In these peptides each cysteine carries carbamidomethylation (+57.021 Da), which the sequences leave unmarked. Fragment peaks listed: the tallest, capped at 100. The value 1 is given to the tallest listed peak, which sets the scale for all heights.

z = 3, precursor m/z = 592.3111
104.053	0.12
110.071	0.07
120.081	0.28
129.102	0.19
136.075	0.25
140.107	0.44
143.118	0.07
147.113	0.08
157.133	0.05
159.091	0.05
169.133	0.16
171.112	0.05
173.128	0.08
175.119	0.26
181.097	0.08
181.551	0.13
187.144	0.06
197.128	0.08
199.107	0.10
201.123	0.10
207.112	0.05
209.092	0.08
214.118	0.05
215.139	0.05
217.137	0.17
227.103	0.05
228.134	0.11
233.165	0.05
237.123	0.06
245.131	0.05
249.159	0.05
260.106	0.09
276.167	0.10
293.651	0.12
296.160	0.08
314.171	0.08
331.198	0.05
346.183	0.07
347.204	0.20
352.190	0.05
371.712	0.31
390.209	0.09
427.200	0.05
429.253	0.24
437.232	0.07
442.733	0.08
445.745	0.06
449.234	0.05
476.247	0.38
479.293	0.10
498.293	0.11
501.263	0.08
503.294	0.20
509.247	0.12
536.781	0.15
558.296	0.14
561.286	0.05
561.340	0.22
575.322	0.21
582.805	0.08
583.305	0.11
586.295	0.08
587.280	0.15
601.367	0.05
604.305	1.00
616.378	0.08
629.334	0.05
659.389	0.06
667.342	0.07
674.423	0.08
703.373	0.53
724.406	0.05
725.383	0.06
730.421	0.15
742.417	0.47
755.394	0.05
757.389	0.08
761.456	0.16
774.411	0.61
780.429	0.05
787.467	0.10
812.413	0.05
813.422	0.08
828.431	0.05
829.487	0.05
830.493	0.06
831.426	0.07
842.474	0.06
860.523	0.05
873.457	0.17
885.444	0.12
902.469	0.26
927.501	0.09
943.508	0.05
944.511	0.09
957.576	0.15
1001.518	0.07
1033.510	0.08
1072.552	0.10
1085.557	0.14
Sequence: MLK(+56.03)EK(+56.03)MQAVQEATR
Assignment confidence: tentative, 55%
Lower-ranked matches: none
Marked peaks: [(104.05, "imm(M)"), (143.12, "int(AV-CO)"), (171.11, "int(AV)"), (175.12, "y1"), (217.14, "a2"), (228.13, "int(VQ)"), (245.13, "b2"), (260.11, "int(MQ)"), (276.17, "y2"), (293.65, "y5-H2O++"), (296.16, "int(K(+56.03)E-H2O)"), (314.17, "int(K(+56.03)E)"), (347.20, "y3"), (352.19, "y6++"), (371.71, "b5++"), (429.25, "b3"), (437.23, "b6++"), (442.73, "y8-H2O++"), (476.25, "y4"), (498.29, "int(K(+56.03)EK(+56.03))"), (501.26, "b7++"), (536.78, "b8++"), (558.30, "b4"), (586.30, "y5-H2O"), (587.28, "y5-NH3"), (604.31, "y5"), (629.33, "int(K(+56.03)EK(+56.03)M)"), (703.37, "y6"), (724.41, "b5-H2O"), (725.38, "b5-NH3"), (742.42, "b5"), (757.39, "y7-NH3"), (774.41, "y7"), (873.46, "b6"), (885.44, "y8-NH3"), (902.47, "y8"), (1001.52, "b7"), (1033.51, "y9"), (1072.55, "b8")]

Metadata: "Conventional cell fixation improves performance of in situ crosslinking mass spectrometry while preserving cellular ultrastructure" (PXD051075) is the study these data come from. The study covers Escherichia coli and Homo sapiens. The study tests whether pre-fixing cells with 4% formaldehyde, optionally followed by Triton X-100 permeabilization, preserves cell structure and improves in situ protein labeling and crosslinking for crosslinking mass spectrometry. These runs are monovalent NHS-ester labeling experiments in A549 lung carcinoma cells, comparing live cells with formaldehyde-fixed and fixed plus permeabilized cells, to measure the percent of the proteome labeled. Recorded for this sample: strain: A549; material: cells; treatment: no fixation; dose: 1 mM labeling reagent; time: 30 min labeling; medium: Ham's F-12K with 10% FBS. Protein digestion was performed with trypsin. Mass spectrometer Orbitrap Eclipse, fragmentation HCD.